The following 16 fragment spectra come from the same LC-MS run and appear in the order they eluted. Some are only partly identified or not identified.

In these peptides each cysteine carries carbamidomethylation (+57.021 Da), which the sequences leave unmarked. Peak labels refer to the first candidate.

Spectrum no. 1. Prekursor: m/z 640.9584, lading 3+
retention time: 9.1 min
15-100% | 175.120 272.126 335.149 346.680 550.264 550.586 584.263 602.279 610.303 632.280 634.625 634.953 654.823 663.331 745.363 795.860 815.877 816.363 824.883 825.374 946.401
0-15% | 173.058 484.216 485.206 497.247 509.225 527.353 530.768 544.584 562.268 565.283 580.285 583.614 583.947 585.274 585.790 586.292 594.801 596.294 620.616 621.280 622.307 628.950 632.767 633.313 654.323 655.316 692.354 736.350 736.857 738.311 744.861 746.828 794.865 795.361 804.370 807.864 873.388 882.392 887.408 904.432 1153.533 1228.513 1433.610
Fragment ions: 175.12: y1 +R; 692.35: y5; 346.68: y5^2; 904.43: y7 +PD; 530.77: y8^2 +R; 594.80: y9^2 +Q; 663.33: y10^2 +H; 744.86: y11^2 +Y; 824.88: y12^2 +C; 173.06: b2 +DG; 272.13: b3 +V; 1228.51: b10; 873.39: b14^2; 887.41: y7-NH3; 585.79: y9-H2O^2; 586.29: y9-NH3^2; 654.32: y10-H2O^2; 654.82: y10-NH3^2; 736.35: y11-NH3^2; 815.88: y12-H2O^2; 816.36: y12-NH3^2; 634.63: precursor-H2O^3; 634.95: precursor-NH3^3; 497.25: int QRPD; 736.86: y11-NH3^2 13C; 745.36: y11^2 13C
First choice: DGVCYHQRPDETMRR at M+1
Posterior probability: 99%

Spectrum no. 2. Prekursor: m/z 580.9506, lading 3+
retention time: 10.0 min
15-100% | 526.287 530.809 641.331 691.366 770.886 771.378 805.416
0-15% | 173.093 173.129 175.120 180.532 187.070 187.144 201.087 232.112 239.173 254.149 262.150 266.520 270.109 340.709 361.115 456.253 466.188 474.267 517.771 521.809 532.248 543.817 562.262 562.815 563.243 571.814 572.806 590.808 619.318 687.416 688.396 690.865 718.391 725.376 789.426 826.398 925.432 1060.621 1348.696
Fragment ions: 175.12: y1 +R; 262.15: y2 +S; 456.25: y4 +PP; 526.29: y9^2; 590.81: y10^2 +E; 641.33: y11^2 +T; 690.87: y12^2 +V; 770.89: y13^2 +C; 201.09: b2 +AE; 361.12: b3 +C; 517.77: y9-NH3^2; 826.40: y14-H2O^2; 173.09: a2; 691.37: y12^2 13C
First choice: AECVTEPVNREPPSR
Posterior probability: 99%

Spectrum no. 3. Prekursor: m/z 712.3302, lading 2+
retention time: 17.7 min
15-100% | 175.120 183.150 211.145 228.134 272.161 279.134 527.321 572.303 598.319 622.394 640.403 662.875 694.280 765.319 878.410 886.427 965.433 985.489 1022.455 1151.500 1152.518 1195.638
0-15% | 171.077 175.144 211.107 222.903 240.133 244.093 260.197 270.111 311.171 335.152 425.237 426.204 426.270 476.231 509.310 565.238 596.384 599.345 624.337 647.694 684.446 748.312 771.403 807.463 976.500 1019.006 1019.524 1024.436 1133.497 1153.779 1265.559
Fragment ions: 175.12: y1 +R; 335.15: y2 +C; 565.24: y4 +TE; 694.28: y5 +E; 765.32: y6 +A; 878.41: y7 +L; 965.43: y8 +S; 1022.46: y9 +G; 1151.50: y10 +E; 272.16: b3 +TGL; 1133.50: y10-H2O
First choice: TGLEGSLAETECR at M+1
Posterior probability: 99%

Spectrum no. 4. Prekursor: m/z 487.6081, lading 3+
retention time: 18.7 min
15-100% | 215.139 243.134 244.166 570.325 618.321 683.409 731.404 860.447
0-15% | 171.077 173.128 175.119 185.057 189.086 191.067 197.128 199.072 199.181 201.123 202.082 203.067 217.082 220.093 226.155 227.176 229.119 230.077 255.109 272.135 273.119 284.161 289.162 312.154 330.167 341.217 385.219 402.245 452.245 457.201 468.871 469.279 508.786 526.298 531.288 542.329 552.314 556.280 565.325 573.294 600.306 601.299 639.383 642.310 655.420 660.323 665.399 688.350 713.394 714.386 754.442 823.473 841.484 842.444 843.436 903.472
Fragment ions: 244.17: y2 +PK; 688.35: y6; 903.47: y8 +SK; 452.25: y8^2; 508.79: y9^2 +L; 565.33: y10^2 +L; 217.08: b2 +ES; 330.17: b3 +I; 226.16: y2-H2O; 199.07: b2-H2O; 312.15: b3-H2O; 754.44: b7-NH3; 189.09: a2
First choice: ESILLSKDETVPK at M+2
Posterior probability: 80%
Close rivals: none of these - 20%

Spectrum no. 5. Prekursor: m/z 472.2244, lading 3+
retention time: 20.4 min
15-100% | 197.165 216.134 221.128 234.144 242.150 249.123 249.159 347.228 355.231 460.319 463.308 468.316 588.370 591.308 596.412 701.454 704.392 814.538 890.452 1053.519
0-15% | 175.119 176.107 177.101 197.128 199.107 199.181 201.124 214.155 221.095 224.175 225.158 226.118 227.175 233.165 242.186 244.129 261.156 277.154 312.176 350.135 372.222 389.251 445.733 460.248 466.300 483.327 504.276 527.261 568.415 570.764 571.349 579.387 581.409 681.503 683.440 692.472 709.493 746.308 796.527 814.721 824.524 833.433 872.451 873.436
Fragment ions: 175.12: y1 +R; 833.43: y7; 570.76: y9^2 +FC
First choice: CLFCNAVMRSR at M+1
Posterior probability: 35%
Close rivals: none of these - 65%

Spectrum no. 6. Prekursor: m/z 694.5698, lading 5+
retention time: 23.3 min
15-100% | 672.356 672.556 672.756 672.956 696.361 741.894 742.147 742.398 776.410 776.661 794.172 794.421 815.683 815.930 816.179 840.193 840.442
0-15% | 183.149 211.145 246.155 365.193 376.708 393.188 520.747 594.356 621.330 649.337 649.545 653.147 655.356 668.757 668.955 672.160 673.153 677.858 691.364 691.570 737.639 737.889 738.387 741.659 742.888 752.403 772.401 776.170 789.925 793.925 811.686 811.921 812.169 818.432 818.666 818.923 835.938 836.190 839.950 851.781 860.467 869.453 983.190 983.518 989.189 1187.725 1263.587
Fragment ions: none made
First choice: unidentified

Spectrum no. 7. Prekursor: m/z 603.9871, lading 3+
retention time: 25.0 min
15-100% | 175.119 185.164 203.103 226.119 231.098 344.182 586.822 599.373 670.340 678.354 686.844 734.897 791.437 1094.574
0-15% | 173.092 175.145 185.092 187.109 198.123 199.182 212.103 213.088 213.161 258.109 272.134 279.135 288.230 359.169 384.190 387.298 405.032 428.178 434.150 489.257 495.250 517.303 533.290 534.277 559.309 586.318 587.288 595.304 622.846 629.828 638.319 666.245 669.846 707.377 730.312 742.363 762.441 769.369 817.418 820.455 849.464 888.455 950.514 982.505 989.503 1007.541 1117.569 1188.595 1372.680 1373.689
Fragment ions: 175.12: y1 +R; 533.29: y4 +MQV; 670.34: y5 +H; 817.42: y6 +F; 888.46: y7 +A; 989.50: y8 +T; 495.25: y8^2; 1117.57: y9 +Q; 1188.60: y10 +A; 638.32: y11^2 +S; 1372.68: y12 +P; 686.84: y12^2; 213.16: b2 +LV; 742.36: y13-NH3^2; 185.16: a2; 384.19: int QPSA; 1373.69: y12 13C
First choice: LVPQPSAQTAFHMQVR
Posterior probability: 99%

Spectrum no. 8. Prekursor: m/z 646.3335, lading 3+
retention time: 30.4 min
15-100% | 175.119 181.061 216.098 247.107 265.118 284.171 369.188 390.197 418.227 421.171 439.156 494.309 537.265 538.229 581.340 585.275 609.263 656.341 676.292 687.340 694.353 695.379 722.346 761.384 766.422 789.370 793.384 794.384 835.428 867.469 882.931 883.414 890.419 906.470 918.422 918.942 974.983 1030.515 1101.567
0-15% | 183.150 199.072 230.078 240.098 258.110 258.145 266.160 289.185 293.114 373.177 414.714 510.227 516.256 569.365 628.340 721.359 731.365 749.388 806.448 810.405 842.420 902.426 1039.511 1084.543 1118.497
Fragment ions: 284.17: y2 +HK; 494.31: y4 +PL; 581.34: y5 +S; 695.38: y6 +N; 766.42: y7 +A; 867.47: y8 +T; 1101.57: y10 +AY; 439.16: b4; 538.23: b5 +V; 609.26: b6 +A; 722.35: b7 +L; 835.43: b8 +L; 906.47: b9 +A; 266.16: y2-H2O; 749.39: y7-NH3; 1084.54: y10-NH3; 510.23: a5; 694.35: a7; 247.11: int YT-H2O; 265.12: int YT
First choice: DEHGVALLAYTANSPLHK at M+1
Posterior probability: 99%

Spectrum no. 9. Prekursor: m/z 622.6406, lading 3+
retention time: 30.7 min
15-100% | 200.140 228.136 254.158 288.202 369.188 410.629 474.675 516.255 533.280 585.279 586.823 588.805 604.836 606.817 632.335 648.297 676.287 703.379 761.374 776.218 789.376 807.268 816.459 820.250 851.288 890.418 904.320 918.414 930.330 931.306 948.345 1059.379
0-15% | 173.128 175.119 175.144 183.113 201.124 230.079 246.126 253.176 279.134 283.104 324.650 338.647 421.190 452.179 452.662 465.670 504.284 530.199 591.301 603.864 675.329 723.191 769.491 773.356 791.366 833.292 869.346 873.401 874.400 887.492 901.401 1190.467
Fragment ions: 175.12: y1 +R; 288.20: y2 +I; 504.28: y4 +TD; 632.34: y5 +Q; 703.38: y6 +A; 816.46: y7 +L; 887.49: y8 +A; 228.14: b3 +GAV; 200.14: a3
First choice: GAVDGQFSDTALAQTDIR at M+1
Posterior probability: 90%

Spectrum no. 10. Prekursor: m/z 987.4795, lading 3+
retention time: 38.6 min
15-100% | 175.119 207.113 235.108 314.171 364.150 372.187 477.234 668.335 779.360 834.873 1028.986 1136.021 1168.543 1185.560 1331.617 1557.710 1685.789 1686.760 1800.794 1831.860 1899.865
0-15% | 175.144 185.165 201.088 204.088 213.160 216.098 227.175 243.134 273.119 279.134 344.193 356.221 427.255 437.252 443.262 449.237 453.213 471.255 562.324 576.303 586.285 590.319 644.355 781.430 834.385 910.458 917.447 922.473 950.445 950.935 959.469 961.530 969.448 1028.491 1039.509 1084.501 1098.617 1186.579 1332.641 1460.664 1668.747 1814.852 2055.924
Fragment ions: 175.12: y1 +R; 453.21: y3 +YD; 668.34: y5 +SK; 781.43: y6 +I; 910.46: y7 +E; 1039.51: y8 +E; 1168.54: y9 +E; 1331.62: y10 +Y; 1460.66: y11 +E; 1557.71: y12 +P; 779.36: y12^2; 1685.79: y13 +Q; 1800.79: y14 +D; 1899.87: y15 +V; 950.45: y15^2; 2055.92: y17 +GV; 1028.49: y17^2; 1136.02: y19^2 +SQ; 1185.56: y20^2 +V; 235.11: b2 +YA; 364.15: b3 +E; 477.23: b4 +L; 590.32: b5 +L; 273.12: y2-NH3; 1668.75: y13-NH3; 834.39: y13-H2O^2; 834.87: y13-NH3^2; 207.11: a2; 449.24: a4; 562.32: a5; 185.17: int LV-CO; 201.09: int AE; 213.16: int LV; 216.10: int SQ; 227.18: int LL; 243.13: int EL; 314.17: int AEL; 356.22: int ELL; 372.19: int VSQG; 427.26: int AELL; 1028.99: y17^2 13C
First choice: YAELLVSQGVVDQPEYEEEISKYDR at M+1
Posterior probability: 99%

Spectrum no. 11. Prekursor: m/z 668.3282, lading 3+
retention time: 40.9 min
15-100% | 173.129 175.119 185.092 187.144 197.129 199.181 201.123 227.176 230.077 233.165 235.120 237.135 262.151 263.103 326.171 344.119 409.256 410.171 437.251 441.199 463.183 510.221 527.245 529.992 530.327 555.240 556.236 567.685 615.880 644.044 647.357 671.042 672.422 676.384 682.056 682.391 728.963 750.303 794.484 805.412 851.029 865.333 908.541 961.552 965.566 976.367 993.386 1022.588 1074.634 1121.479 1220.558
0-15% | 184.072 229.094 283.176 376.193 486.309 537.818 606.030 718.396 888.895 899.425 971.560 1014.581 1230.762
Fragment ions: 750.30: y6; 865.33: y7 +N(deam); 993.39: y8 +Q; 1121.48: y9 +K; 1220.56: y10 +V; 888.90: y14^2; 227.18: b2 +IL; 976.37: y8-NH3; 199.18: a2
First choice: ILFDFFVKQN(deam)GECQEK
Posterior probability: 80%
Close rivals: none of these - 20%

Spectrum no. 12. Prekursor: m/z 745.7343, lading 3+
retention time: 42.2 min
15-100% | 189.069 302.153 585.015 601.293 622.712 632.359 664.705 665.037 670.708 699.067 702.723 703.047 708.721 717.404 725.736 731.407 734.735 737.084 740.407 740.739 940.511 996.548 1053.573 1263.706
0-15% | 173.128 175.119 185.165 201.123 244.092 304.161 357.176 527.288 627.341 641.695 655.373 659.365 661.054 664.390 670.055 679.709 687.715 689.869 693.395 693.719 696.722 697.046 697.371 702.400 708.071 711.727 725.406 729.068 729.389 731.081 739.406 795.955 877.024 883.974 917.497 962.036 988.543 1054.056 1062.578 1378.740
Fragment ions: 175.12: y1 +R; 304.16: y2 +E; 601.29: y5 +PAE; 729.39: y6 +K; 996.55: y9 +PGL; 1053.57: y10 +G; 527.29: y10^2; 1263.71: y12 +PL; 632.36: y12^2; 1378.74: y13 +D; 689.87: y13^2; 739.41: y14^2 +V; 795.96: y15^2 +L; 917.50: y17^2 +DQ; 189.07: b2 +MG; 302.15: b3 +L; 357.18: int DQL
First choice: MGLVDQLVDPLGPGLKPAEER at M+1
Posterior probability: 99%

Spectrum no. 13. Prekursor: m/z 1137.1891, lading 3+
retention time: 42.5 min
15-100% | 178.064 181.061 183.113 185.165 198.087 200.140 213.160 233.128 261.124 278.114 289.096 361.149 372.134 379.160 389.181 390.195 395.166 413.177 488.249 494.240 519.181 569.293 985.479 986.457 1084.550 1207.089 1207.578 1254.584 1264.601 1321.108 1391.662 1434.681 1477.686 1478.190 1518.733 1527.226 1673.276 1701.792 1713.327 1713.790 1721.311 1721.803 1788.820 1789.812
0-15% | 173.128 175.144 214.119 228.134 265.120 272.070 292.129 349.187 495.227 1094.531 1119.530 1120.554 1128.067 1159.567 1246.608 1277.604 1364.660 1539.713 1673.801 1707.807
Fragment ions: 569.29: y5; 1254.58: y12; 1391.66: y13 +H; 1701.79: y15 +YF; 1788.82: y16 +S; 1207.09: y22^2; 1264.60: y23^2 +N(deam); 1364.66: y25^2 +TV; 289.10: b2 +CQ; 519.18: b4 +TE; 272.07: b2-NH3; 372.13: b3-H2O; 1789.81: y16 13C
First choice: CQTEYTVN(deam)PELATLSYFHPSEGISDTSFSK
Posterior probability: 85%
Close rivals: none of these - 15%

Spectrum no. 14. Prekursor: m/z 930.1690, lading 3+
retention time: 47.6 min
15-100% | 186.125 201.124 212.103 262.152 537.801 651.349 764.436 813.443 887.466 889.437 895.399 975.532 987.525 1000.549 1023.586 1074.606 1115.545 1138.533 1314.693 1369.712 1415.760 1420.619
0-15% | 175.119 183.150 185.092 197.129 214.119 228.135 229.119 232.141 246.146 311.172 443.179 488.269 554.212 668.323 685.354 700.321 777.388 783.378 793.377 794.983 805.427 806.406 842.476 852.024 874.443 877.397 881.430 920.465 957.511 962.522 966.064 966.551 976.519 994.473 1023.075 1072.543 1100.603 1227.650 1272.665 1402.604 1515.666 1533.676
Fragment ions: 175.12: y1 +R; 842.48: y7; 957.51: y8 +D; 1072.54: y9 +D; 1272.67: y11 +SL; 1369.71: y12 +P; 685.35: y12^2; 651.35: b6; 764.44: b7 +I; 975.53: b9 +PN; 488.27: b9^2; 1074.61: b10 +V; 537.80: b10^2; 311.17: int PNV
First choice: TEVHLAIPNVVMIPSLDDIQQAINR at M+2
Posterior probability: 90%

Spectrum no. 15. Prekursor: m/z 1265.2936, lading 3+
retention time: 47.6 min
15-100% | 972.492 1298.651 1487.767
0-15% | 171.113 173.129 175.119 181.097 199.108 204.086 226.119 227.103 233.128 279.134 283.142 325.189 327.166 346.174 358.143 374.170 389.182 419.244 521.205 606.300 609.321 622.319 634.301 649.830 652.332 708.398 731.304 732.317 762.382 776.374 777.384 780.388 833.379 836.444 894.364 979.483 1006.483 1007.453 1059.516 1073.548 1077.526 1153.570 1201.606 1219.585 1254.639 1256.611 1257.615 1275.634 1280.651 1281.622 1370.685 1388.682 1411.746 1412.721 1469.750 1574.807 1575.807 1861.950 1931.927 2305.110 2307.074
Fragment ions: 175.12: y1 +R; 419.24: y3 +ML; 776.37: y6 +NNE; 972.49: y8 +PV; 1073.55: y9 +T; 1201.61: y10 +Q; 1298.65: y11 +P; 649.83: y11^2; 1411.75: y12 +L; 1574.81: y13 +Y; 1931.93: y16 +PME; 2305.11: y19 +PEF; 652.33: b7; 780.39: b8 +Q; 1006.48: b10 +PE; 1077.53: b11 +A; 1275.63: b13 +PT; 1388.68: b14 +L; 1487.77: b15 +V; 1280.65: y11-H2O; 1281.62: y11-NH3; 762.38: b8-H2O; 1059.52: b11-H2O; 1257.62: b13-H2O; 1370.69: b14-H2O; 1469.75: b15-H2O; 171.11: int PT-CO; 181.10: int PT-H2O; 199.11: int PT; 226.12: int QP; 227.10: int PE; 325.19: int PVQ; 327.17: int PQT; 358.14: int PME; 374.17: int PEF; 521.21: int PMEY; 609.32: int PEAPTL; 622.32: int PVQPEA; 731.30: int PEFPME; 1575.81: y13 13C
First choice: EAGPTPVQPEAPTLVPEFPMEYLPQTPVNNEMLR at M+2
Posterior probability: 99%

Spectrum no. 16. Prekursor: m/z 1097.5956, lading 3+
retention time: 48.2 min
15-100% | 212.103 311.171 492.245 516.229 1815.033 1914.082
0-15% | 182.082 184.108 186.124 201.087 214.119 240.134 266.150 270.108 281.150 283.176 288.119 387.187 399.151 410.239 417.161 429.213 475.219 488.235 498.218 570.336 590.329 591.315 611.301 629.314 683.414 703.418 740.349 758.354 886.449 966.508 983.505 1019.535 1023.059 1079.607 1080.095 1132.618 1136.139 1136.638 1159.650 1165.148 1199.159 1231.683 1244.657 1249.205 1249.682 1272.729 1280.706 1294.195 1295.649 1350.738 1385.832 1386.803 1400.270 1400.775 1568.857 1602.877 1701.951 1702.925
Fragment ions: 182.08: y1 +Y; 281.15: y2 +V; 492.25: y4 +PN; 591.32: y5 +V; 288.12: b3 +ESA; 417.16: b4 +E; 516.23: b5 +V; 629.31: b6 +I; 758.35: b7 +E; 886.45: b8 +K; 983.51: b9 +P; 1568.86: b14; 966.51: b17^2 +PEH; 1023.06: b18^2 +I; 1136.14: b20^2 +LL; 1244.66: b22^2 +GC; 1294.20: b23^2 +V; 1350.74: b24^2 +I; 1400.27: b25^2 +V; 475.22: y4-NH3; 270.11: b3-H2O; 399.15: b4-H2O; 498.22: b5-H2O; 611.30: b6-H2O; 740.35: b7-H2O; 488.24: a5; 184.11: int PN-CO; 186.12: int NV-CO; 201.09: int AE; 212.10: int PN; 214.12: int NV; 311.17: int VPN; 387.19: int SAEV; 410.24: int VPNV; 590.33: int PEHIL; 683.41: int PPIYVL; 703.42: int PEHILL; 1136.64: b20^2 13C; 1400.78: b25^2 13C
First choice: ESAEVIEKPPIYVLPEHILLGCVIVPNVY
Posterior probability: 99%

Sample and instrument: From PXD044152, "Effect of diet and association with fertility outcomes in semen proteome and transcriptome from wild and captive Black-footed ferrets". The sample under study is from Mustela nigripes. Experimental condition: material: semen (pooled by diet group); method: C18 nanoLC 60 min, Orbitrap Exploris 480, data-dependent acquisition. Cleavage enzyme: trypsin.